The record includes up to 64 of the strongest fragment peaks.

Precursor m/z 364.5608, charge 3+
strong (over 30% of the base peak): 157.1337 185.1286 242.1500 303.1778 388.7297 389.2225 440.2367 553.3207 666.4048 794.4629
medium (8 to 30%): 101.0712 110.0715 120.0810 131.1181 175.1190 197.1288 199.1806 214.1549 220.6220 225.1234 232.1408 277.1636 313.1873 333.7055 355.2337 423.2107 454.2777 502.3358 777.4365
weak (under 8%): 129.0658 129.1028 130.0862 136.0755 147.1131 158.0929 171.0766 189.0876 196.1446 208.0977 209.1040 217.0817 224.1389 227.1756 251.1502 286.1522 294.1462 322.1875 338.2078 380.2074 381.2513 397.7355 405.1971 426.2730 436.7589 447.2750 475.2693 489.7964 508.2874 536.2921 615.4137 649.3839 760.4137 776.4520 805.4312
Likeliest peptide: IALQLLHAGR
Conf.: confident
Calculated mass: 1090.6611 Da
Explained intensity: 82%
Cleavages seen: 9 of 9
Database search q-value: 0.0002
Protein: 2,4-dienoyl-CoA reductase (VC_1993, Q9KQK5)
Residues: 97-106
Neutral mass: 1090.661 Da
Residues the ladder does not order: none
Peak annotations:
- 666.4048: y_6
- 157.1337: a_2
- 553.3207: y_5
- 440.2367: y_4
- 242.1500: LQ internal
- 794.4629: y_7
- 303.1778: y_3
- 389.2225: y_7-NH3++
- 185.1286: b_2
- 313.1873: ALQ internal
- 220.6220: y_4++
- 101.0712: imm Q
- 777.4365: y_7-NH3
- 175.1190: y_1
- 110.0715: imm H
- 232.1408: y_2
- 355.2337: LQL internal
- 214.1549: LQ-CO internal
- 277.1636: y_5++
- 423.2107: y_4-NH3
- 199.1806: LL-CO internal
- 333.7055: y_6++
- 454.2777: y_8++
- 251.1502: LH internal
- 209.1040: HA internal
- 426.2730: b_4
- 397.7355: y_7++
- 649.3839: y_6-NH3
- 536.2921: y_5-NH3
- 322.1875: LHA internal
- 158.0929: y_1-NH3
- 227.1756: LL internal
- 286.1522: y_3-NH3
- 489.7964: y_9++
- 129.0658: AG internal

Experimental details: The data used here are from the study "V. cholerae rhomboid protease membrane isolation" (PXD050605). The origin of the sample is Vibrio cholerae O1 biovar El Tor str. N16961. Sample conditions: strain: N16961; material: membrane fraction; fraction: gel band 10. Digestion of the proteins employed trypsin. The instrument used was Orbitrap Fusion Lumos.